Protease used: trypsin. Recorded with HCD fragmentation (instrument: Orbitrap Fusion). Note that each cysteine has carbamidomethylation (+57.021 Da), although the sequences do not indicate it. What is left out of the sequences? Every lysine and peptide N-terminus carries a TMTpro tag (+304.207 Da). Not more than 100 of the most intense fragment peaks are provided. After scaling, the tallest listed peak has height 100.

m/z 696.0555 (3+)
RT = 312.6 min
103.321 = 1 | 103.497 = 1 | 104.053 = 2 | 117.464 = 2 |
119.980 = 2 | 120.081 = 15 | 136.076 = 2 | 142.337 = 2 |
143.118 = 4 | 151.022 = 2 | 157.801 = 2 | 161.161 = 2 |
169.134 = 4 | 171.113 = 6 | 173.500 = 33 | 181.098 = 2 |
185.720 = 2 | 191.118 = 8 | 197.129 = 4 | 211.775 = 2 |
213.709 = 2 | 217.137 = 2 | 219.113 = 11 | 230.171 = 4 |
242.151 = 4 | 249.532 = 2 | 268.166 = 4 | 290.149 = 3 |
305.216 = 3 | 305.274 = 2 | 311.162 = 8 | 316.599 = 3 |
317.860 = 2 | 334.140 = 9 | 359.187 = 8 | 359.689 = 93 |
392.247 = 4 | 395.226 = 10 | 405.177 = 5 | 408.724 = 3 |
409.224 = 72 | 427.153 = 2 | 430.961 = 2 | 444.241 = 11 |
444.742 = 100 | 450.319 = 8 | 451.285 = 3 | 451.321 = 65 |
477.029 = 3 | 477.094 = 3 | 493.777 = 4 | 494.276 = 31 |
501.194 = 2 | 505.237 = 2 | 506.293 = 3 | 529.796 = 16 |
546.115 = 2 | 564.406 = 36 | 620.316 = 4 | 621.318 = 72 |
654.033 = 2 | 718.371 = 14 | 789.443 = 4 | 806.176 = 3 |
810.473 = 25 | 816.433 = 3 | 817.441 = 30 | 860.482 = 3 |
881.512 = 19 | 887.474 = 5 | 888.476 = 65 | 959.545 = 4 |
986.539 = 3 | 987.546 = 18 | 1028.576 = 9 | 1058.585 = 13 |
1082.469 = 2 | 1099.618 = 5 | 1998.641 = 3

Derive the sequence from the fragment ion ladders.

The precursor appears at m/z 696.0555 with charge 3+; its neutral mass is 2085.145 Da.

y-ion ladder, read starting at the C-terminus, from H2O plus a proton (19.018):
y1 451.321: +432.303 = K(+304.21)
y2 564.406: +113.085 = L/I
y4 810.473: +246.067 = a gap, perhaps D + M
y5 881.512: +71.039 = A
y6 1028.576: +147.064 = F
y7 1099.618: +71.042 = A
End of the y ladder to MH+: 986.53 = a gap (residues unknown)

Reading from the N-terminal end, the b series starts at a proton (1.007):
b1 392.247: +391.240 = S with the terminal +304.21
b2 506.293: +114.046 = N
b3 621.318: +115.025 = D
b4 718.371: +97.053 = P
b5 817.441: +99.070 = V
b6 888.476: +71.035 = A
b7 987.546: +99.070 = V
b8 1058.585: +71.039 = A

Reading, N- to C-terminus: SNDPVAVAFA[gap 246.067]LK (unresolved stretches are given as masses). Any L could be I.

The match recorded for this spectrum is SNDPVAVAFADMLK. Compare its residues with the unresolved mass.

DM accounts for the 246.067 gap (calc. 246.067).
The peptide's calculated mass is 2085.143 Da.

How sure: very strong
Peak labels: {"621.318": "b3", "451.321": "y1", "888.476": "b6", "564.406": "y2", "817.441": "b5", "810.473": "y4", "881.512": "y5", "987.546": "b7", "120.081": "Imm-F", "718.371": "b4", "1058.585": "b8", "219.113": "internal AF", "334.140": "internal FAD", "1028.576": "y6", "191.118": "internal AF-CO", "171.113": "internal VA", "405.177": "internal AFAD", "1099.618": "y7", "143.118": "internal VA-CO", "169.134": "internal PV-CO", "242.151": "internal AVA", "959.545": "a7", "789.443": "a5", "268.166": "internal PVA", "392.247": "b1", "197.129": "internal PV", "860.482": "a6", "290.149": "internal AFA", "506.293": "b2", "305.216": "cleaved tag", "104.053": "Imm-M"}